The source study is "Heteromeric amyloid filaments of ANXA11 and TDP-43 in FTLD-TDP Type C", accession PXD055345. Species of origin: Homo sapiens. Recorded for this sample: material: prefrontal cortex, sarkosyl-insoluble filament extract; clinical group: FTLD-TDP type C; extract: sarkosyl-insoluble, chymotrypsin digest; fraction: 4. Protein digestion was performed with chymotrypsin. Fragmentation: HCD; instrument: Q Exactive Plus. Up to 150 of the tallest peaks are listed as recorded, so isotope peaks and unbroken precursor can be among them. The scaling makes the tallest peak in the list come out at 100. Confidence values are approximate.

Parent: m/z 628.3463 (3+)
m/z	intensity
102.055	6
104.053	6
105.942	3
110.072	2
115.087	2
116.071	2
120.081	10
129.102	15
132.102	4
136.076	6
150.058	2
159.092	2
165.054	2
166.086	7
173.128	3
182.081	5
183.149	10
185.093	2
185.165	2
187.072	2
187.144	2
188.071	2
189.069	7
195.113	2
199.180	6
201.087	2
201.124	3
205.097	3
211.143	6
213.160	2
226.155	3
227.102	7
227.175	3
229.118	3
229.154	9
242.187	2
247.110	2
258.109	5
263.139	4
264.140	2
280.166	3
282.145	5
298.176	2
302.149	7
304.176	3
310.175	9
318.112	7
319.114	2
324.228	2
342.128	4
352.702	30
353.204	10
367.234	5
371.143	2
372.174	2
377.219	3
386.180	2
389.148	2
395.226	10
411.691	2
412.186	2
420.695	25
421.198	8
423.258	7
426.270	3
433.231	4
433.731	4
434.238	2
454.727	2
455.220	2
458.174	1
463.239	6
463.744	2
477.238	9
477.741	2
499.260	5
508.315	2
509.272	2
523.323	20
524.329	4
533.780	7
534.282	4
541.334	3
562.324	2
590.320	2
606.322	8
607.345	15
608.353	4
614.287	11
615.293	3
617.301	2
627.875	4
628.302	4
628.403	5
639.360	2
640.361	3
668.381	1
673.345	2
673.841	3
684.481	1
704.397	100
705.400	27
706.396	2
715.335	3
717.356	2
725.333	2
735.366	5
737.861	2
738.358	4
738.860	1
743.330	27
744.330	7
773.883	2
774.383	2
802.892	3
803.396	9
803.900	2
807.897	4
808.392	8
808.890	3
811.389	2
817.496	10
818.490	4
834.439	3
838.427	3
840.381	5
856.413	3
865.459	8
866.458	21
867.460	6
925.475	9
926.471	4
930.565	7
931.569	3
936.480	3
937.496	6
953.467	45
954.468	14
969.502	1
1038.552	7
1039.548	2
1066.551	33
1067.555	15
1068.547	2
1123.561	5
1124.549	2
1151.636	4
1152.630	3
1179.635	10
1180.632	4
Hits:
  DNRIDEPILLPPSIKY | high, 99%
Modified residues: none
Monoisotopic mass: 1882.0200 Da
Error: -1.6 ppm
Intensity explained: 65%
Backbone bonds with an ion: 12 of 15
Protein match: Protein phosphatase Mn(2+)-dependent 1K (PPM1K, Q8N3J5)
Taxon: Homo sapiens
Stretches of unproven order: D1-R3, P12-S13
Fragment assignments: 102.06 Imm-E | 136.08 Imm-Y | 173.13 internal SI-CO | 182.08 y1 | 183.15 internal PI-CO | 185.09 internal PS | 195.11 internal PP | 199.18 internal IL-CO | 201.12 internal SI | 211.14 internal PI | 227.10 internal EP | 227.18 internal IL | 229.12 internal ID | 242.19 internal IK | 280.17 internal PSI-H2O | 282.15 internal PPS | 298.18 internal PSI | 304.18 y5^2 | 310.18 y2 | 324.23 internal PIL | 342.13 internal DEP | 352.70 y6^2 | 353.20 y6^2 M+1 | 386.18 b3 | 395.23 internal LPPS | 411.69 b7-H2O^2 | 412.19 b7-NH3^2 | 420.70 b7^2 | 421.20 b7^2 M+1 | 423.26 y3 | 426.27 internal PSIK | 477.24 b8^2 | 477.74 b8^2 M+1 | 499.26 b4 | 523.32 internal PPSIK | 524.33 internal PPSIK M+1 | 533.78 b9^2 | 534.28 b9^2 M+1 | 590.32 b10^2 | 607.35 y5 | 608.35 y5 M+1 | 614.29 b5 | 615.29 b5 M+1 | 704.40 y6 | 705.40 y6 M+1 | 715.34 a6 | 743.33 b6 | 744.33 b6 M+1 | 840.38 b7 | 925.48 a8 | 926.47 a8 M+1 | 930.57 y8 | 931.57 y8 M+1 | 953.47 b8 | 954.47 b8 M+1 | 1038.55 a9 | 1039.55 a9 M+1 | 1066.55 b9 | 1067.56 b9 M+1 | 1151.64 a10 | 1152.63 a10 M+1 | 1179.64 b10 | 1180.63 b10 M+1